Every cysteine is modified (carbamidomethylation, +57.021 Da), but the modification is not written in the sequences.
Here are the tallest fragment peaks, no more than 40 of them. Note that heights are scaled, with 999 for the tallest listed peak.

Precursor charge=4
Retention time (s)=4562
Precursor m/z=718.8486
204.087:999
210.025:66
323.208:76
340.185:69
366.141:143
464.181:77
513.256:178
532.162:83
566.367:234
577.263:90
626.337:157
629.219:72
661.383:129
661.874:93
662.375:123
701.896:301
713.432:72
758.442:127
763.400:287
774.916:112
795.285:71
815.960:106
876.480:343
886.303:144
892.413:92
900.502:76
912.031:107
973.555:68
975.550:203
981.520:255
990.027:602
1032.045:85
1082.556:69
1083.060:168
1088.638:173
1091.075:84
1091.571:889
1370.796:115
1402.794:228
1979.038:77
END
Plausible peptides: no confident match

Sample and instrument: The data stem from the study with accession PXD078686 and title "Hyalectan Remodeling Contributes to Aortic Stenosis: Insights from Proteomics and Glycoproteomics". organism=Homo sapiens. The sample: material: aortic valve leaflet; extract: 4 M guanidine hydrochloride extract (core matrisome), deglycosylated. Proteins were cut into peptides with trypsin. Recorded with HCD fragmentation (instrument: Q Exactive HF).